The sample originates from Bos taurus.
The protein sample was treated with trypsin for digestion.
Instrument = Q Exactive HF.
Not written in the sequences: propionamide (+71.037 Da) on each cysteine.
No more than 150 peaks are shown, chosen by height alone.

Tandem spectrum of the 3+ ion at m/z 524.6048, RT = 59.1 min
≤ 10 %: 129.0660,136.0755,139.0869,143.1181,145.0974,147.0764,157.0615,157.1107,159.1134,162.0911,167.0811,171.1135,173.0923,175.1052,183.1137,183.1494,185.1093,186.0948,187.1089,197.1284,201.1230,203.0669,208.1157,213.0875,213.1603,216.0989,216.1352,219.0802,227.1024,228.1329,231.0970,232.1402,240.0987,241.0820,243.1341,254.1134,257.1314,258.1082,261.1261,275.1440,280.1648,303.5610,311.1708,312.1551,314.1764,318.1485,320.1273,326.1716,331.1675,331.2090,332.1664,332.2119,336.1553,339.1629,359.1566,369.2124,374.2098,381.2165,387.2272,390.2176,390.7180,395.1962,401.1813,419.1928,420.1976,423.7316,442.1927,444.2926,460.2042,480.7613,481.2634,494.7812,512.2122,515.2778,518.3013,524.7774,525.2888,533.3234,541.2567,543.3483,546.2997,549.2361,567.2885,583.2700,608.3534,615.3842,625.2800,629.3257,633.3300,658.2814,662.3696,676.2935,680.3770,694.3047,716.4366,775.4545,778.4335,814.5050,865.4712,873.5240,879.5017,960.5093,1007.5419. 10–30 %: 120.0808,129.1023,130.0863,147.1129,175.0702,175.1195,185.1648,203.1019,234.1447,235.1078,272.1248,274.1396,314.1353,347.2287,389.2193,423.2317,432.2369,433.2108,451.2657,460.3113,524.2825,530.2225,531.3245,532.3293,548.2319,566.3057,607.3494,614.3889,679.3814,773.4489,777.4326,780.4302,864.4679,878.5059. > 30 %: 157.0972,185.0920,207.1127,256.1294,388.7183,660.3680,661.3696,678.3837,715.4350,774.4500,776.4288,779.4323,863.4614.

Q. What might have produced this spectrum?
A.
1) SFTTEQVTAM[Oxidation]LLSK 0.99

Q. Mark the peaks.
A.
- immonium F, 120.08
- y1-H2O+, 129.10
- y1-NH3+, 130.09
- y1+, 147.11
- a2+, 207.11
- a2+ M+1, 208.12
- y2-H2O+, 216.14
- y2+, 234.14
- b2+, 235.11
- b3-H2O+, 318.15
- internal TAM[Oxidation], 320.13
- internal AM[Oxidation]L, 332.17
- b3+, 336.16
- y3+, 347.23
- internal TEQ, 359.16
- internal M[Oxidation]LL, 374.21
- y7-H2O++, 381.22
- y7++, 390.22
- y7++ M+1, 390.72
- b4-H2O+, 419.19
- b4-H2O+ M+1, 420.20
- internal TAM[Oxidation]L, 433.21
- internal TTEQ, 460.20
- y4+, 460.31
- y9-H2O++, 494.78
- y5-CH4SO+, 543.35
- b5-H2O+, 548.23
- b5-H2O+ M+1, 549.24
- y5+, 607.35
- y5+ M+1, 608.35
- y6-CH4SO+, 614.39
- y6-H2O+, 660.37
- b6-H2O+, 676.29
- y6+, 678.38
- y6+ M+1, 679.38
- b6+, 694.30
- y7-CH4SO+, 715.44
- y7-CH4SO+ M+1, 716.44
- y7+, 779.43
- y7+ M+1, 780.43
- y8-CH4SO+, 814.51
- y8+, 878.51
- y8+ M+1, 879.50
Likely also present: SSVLESLVGR (2+), giving b2+ 175.07, y1+ 175.12, y2+ 232.14, b3+ 274.14, y3+ 331.21, y4+ 444.29, y5+ 531.32, y7+ 773.45